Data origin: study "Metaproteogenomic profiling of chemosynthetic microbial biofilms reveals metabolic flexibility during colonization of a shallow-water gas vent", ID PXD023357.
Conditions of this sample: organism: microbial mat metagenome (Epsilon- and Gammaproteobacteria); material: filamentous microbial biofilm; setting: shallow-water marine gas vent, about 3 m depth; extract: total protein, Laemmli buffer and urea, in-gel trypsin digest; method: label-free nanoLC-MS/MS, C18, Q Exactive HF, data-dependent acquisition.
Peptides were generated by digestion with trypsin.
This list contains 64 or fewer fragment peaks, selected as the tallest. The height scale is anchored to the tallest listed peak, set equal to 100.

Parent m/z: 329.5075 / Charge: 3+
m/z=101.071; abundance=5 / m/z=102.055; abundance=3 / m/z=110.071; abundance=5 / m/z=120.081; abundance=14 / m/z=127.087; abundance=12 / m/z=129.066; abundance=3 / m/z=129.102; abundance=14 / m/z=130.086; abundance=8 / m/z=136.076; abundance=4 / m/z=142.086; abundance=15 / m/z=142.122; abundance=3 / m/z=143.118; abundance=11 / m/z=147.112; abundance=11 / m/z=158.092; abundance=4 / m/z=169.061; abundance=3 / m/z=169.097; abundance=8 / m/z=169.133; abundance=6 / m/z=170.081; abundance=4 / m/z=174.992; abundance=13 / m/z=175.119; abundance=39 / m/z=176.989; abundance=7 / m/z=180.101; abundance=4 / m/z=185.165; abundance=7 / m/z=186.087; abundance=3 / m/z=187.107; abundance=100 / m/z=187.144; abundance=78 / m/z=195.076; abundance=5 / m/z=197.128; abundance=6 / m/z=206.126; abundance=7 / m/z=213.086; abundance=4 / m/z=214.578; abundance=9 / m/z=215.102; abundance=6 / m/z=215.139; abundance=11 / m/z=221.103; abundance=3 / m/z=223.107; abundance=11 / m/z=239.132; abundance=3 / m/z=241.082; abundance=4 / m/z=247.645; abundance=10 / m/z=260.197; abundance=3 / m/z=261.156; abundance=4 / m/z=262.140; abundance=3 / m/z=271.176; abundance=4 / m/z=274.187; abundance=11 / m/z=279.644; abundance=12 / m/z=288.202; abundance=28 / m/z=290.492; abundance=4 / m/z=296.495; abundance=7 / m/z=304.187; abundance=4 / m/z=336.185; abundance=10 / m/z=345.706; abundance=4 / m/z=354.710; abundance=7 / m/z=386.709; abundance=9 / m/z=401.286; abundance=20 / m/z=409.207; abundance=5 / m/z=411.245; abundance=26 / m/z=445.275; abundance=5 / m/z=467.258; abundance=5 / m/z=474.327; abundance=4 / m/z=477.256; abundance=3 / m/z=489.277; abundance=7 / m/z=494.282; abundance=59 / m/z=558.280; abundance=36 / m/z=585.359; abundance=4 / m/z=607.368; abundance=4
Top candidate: DVTIM(ox)HVR, 99%
Modified residues: oxidation on M5
Theoretical neutral mass: 985.5015 Da
Share of listed intensity explained: 46%
Observed mass: 985.501 Da
Explained peaks:
175.119	y(1)
274.187	y(2)
411.245	y(3)
206.126	y(3)++
558.280	y(4)
279.644	y(4)++
336.185	y(5)++
386.709	y(6)++
215.102	b(2)
158.092	y(1)-NH3
494.282	y(4)-CH4SO
247.645	y(4)-CH4SO++
607.368	y(5)-CH4SO
304.187	y(5)-CH4SO++
354.710	y(6)-CH4SO++
187.107	a(2)
110.071	H immonium